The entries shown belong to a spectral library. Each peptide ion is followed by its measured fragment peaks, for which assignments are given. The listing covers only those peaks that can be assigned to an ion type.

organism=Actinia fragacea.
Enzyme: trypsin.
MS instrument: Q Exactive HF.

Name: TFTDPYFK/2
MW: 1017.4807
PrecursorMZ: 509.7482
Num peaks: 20
120.081 32 imm. F
129.102 12 y1-H2O
130.086 6 y1-NH3
136.075 10 imm. Y
147.112 11 y1
221.128 100 a2
233.128 8 int PY-CO
249.123 13 b2
261.123 14 int PY
276.170 3 y2-H2O
294.180 23 y2
314.134 3 int TDP
376.147 2 int DPY
408.190 7 int PYF
457.242 5 y3
477.197 4 int TDPY
554.295 58 y4
669.322 5 y5
770.369 19 y6
917.436 3 y7
Confidence: 0.99

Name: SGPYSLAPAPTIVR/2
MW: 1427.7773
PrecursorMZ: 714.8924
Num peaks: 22
136.076 14 imm. Y
155.081 4 int GP
175.119 11 y1
201.123 6 int SL
224.102 3 b3-H2O
233.128 16 int PY-CO
242.113 11 b3
261.122 5 int PY
330.143 3 int PYS-H2O
348.153 4 int PYS
377.181 8 a4
405.176 4 b4
474.198 4 b5-H2O
585.371 5 y5
587.283 4 b6-H2O
658.317 4 b7-H2O
676.329 3 b7
753.459 100 y7
824.496 47 y8
937.579 23 y9
1024.612 19 y10
1187.677 4 y11
Confidence: 0.90

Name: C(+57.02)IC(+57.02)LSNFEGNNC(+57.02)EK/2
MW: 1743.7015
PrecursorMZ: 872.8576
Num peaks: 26
129.102 7 y1-H2O
130.086 4 y1-NH3
133.042 26 a1
147.112 6 y1
246.126 100 a2
274.121 41 b2
343.142 18 int C(+57.02)LS-H2O
361.152 4 int C(+57.02)LS
406.155 3 a3
434.151 42 b3
436.184 8 y3
533.199 4 y4-NH3
550.226 11 y4
721.291 23 y6
832.317 4 y7-H2O
850.333 20 y7
997.395 13 y8
1094.425 5 y9-NH3
1111.442 24 y9
1181.449 9 y10-NH3
1198.476 49 y10
1294.538 5 y11-NH3
1311.557 14 y11
1453.581 5 y12-H2O
1454.552 8 y12-NH3
1471.582 25 y12
Confidence: 0.99

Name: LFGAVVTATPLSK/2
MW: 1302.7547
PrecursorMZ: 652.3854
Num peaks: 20
120.081 90 imm. F
129.102 29 y1-H2O
130.086 16 y1-NH3
147.112 35 y1
228.134 22 int GAV
233.164 100 a2
234.145 16 y2
261.159 41 b2
276.134 36 int FGA
318.180 47 b3
361.222 17 a4
375.201 14 int FGAV
389.217 30 b4
444.281 100 y4
545.328 21 y5
616.364 19 y6
717.412 53 y7
816.479 75 y8
915.556 23 y9
1043.607 72 y11
Confidence: 0.99

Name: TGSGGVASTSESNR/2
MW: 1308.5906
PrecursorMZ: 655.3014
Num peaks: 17
175.119 9 y1
246.109 7 b3
285.118 10 b4-H2O
342.141 15 b5-H2O
360.150 9 b5
431.224 14 a6
441.210 11 b6-H2O
459.217 8 b6
512.244 9 b7-H2O
592.266 18 y5
693.312 20 y6
780.346 64 y7
851.383 100 y8
950.453 15 y9
1007.472 19 y10
1064.490 13 y11
1151.526 10 y12
Confidence: 0.99